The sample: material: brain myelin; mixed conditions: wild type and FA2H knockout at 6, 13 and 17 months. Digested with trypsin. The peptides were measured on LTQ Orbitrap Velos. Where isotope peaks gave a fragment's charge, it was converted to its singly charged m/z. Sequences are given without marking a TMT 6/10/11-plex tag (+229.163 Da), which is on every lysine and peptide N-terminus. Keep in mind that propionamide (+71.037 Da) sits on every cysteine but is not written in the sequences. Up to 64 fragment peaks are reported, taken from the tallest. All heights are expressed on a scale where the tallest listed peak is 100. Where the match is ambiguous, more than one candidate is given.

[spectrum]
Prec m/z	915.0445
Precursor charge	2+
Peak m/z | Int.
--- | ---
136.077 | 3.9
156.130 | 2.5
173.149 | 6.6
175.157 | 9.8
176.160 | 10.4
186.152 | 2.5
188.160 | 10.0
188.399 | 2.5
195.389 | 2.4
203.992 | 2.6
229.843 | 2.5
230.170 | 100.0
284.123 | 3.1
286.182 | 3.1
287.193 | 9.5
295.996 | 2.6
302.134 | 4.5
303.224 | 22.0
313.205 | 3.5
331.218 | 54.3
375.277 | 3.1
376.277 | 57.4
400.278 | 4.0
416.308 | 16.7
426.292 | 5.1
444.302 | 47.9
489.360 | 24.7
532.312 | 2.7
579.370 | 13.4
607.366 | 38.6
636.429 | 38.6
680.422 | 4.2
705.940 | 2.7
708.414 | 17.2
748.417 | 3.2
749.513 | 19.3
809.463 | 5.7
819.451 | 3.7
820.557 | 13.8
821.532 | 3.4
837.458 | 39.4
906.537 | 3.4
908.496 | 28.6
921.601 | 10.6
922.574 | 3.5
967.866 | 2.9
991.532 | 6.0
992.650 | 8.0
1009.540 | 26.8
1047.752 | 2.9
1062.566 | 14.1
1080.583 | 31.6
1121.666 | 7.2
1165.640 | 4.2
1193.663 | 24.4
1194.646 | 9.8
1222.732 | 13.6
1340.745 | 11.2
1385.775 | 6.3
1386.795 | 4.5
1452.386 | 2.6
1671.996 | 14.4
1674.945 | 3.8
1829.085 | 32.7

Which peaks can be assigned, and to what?
y_1+ +K (376.277) | y_2+ +I (489.360) | y_3+ +F (636.429) | y_4+ +L (749.513) | y_5+ +A (820.557) | y_6+ +T (921.601) | y_9+ +TEA (1222.732) | b_1+ +T (331.218) | b_2+ +L (444.302) | b_3+ +Y (607.366) | b_4+ +T (708.414) | b_5+ +E (837.458) | b_6+ +A (908.496) | b_7+ +T (1009.540) | b_8+ +A (1080.583) | b_9+ +L (1193.663) | b_10+ +F (1340.745) | b_2-H2O+ (426.292) | b_5-H2O+ (819.451) | b_7-H2O+ (991.532) | b_8-H2O+ (1062.566) | a_1+ (303.224) | a_2+ (416.308) | a_3+ (579.370) | a_4+ (680.422) | a_5+ (809.463) | p-NH3++ (906.537) | p+ (1829.085) | int(TEA-H2O) (284.123) | int(TEA) (302.134) | immonium Y (136.077) | tag ion (230.170)

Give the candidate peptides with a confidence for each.
TLYTEATALFIK
Assignment confidence: 99%
Runners-up: none found

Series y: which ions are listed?
y1, y2, y3, y4, y5, y6 and y9.

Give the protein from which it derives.
Acyl-coenzyme A thioesterase THEM4 (Them4, Q3UUI3), residues 211 to 222.

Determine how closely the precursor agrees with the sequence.
With a calculated m/z of 915.0449, the error comes to -0.4 ppm.

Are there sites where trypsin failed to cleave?
No site was missed.